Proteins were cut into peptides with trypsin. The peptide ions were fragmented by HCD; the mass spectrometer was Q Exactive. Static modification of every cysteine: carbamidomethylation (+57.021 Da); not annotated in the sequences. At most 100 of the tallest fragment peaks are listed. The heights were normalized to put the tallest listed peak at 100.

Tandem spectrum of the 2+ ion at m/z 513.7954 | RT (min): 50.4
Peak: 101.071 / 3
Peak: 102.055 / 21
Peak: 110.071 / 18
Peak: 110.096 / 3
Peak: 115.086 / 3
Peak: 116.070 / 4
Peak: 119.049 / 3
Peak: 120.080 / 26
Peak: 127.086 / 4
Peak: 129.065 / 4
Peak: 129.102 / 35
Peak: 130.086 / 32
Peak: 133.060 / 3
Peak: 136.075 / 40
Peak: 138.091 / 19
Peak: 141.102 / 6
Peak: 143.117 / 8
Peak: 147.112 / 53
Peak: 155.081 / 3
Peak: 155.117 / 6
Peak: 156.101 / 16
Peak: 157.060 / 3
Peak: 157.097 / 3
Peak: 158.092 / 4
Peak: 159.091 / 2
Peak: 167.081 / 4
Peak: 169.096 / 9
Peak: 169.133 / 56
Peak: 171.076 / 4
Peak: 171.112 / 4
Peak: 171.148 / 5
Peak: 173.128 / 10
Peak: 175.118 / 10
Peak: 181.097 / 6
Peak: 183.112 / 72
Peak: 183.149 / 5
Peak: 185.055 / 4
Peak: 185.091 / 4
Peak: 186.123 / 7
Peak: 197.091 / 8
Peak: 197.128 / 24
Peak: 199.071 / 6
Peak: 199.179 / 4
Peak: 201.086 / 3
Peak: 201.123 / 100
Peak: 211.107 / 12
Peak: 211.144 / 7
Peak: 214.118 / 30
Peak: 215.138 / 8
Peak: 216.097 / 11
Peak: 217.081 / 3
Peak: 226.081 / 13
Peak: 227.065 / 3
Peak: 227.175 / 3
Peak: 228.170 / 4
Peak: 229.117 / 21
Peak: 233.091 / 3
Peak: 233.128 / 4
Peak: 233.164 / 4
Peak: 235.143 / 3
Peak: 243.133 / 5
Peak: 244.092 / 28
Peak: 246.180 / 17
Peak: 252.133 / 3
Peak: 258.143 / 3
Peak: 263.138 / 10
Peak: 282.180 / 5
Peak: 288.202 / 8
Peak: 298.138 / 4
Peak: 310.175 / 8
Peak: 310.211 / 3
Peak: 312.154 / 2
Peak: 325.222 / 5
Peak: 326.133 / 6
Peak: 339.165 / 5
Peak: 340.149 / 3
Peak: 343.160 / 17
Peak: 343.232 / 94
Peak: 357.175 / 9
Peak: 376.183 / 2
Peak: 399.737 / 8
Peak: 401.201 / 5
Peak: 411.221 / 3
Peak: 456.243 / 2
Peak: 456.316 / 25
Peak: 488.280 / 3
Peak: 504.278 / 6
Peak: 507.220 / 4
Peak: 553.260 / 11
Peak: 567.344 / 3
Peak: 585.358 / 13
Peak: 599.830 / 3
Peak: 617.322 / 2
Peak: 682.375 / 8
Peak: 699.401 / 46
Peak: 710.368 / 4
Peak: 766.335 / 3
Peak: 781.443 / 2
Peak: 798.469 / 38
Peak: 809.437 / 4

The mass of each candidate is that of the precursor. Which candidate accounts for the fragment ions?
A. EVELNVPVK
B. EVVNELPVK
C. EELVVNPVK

B
How many b and y ions match? 6 for A, 9 for B and 3 for C.

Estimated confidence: confident
Identified fragments: 147.112 [y1]; 246.180 [y2]; 343.232 [y3]; 456.316 [y4]; 585.358 [y5]; 699.401 [y6]; 798.469 [y7]; 399.737 [y7++]; 229.117 [b2]; 129.102 [y1-H2O]; 130.086 [y1-NH3]; 228.170 [y2-H2O]; 325.222 [y3-H2O]; 567.344 [y5-H2O]; 682.375 [y6-NH3]; 781.443 [y7-NH3]; 211.107 [b2-H2O]; 310.175 [b3-H2O]; 553.260 [b5-H2O]; 102.055 [a1]; 201.123 [a2]; 169.133 [int. PV-CO]; 183.149 [int. LP-CO]; 186.123 [int. VN-CO]; 197.128 [int. PV]; 211.144 [int. LP]; 214.118 [int. VN]; 215.138 [int. EL-CO]; 216.097 [int. NE-CO]; 226.081 [int. NE-H2O]; 243.133 [int. EL]; 244.092 [int. NE]; 310.211 [int. LPV]; 339.165 [int. NEL-H2O]; 343.160 [int. VNE]; 357.175 [int. NEL]; 456.243 [int. VNEL]